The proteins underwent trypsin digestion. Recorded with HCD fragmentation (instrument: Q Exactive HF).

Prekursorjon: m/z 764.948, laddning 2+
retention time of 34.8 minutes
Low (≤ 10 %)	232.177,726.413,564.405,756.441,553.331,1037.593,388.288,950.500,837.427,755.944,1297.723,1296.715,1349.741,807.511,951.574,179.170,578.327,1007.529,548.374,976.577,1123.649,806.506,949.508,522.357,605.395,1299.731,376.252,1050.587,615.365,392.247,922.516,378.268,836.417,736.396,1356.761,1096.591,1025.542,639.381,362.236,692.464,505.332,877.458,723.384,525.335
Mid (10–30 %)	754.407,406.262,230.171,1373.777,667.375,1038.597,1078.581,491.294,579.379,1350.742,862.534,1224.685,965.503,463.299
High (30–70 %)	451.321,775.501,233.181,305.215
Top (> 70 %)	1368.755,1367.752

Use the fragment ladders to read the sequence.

With m/z 764.948 and charge 2+, the precursor has a neutral mass of 1527.881 Da.

y series, C-terminal end first, starting from the mass of water plus a proton (19.018):
y1 451.321: +432.303 = K(+304.21)
y2 564.405: +113.084 = L/I
y4 775.501: +211.096 = perhaps N + P (order unknown)
y5 862.534: +87.033 = S
y6 976.577: +114.043 = N
y7 1123.649: +147.072 = F
From the last y ion to the intact peptide (MH+): 405.24 = T with the terminal +304.21

b ions in order from the N-terminus, measured from a proton (1.007):
b1 406.262: +405.255 = T with the terminal +304.21
b2 553.331: +147.069 = F
b3 667.375: +114.044 = N
b4 754.407: +87.032 = S
b6 965.503: +211.096 = perhaps N + P (order unknown)
b7 1078.581: +113.078 = L/I
How far from the last b ion to MH+ minus water? 432.30 = K(+304.21)

Together the steps give (+304.21)-TFNS[gap 211.096]LK(+304.21), with each open stretch written as its mass. L is written for L/I.

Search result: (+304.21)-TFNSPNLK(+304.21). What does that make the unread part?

211.096: PN, 211.096 by calculation
The whole peptide comes to 1527.891 Da, against 1527.881 measured.

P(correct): 90%
Explained peaks: intact tag at 305.215 | a1 at 378.268 | b1 at 406.262 | y1 at 451.321 | a2 at 525.335 | b2 at 553.331 | y2 at 564.405 | a3 at 639.381 | b3 at 667.375 | a4 at 726.413 | b4-H2O at 736.396 | b4 at 754.407 | precursor-H2O++ at 755.944 | precursor-NH3++ at 756.441 | y4 at 775.501 | y5 at 862.534 | b6 at 965.503 | y6 at 976.577 | a7 at 1050.587 | b7 at 1078.581 | y7 at 1123.649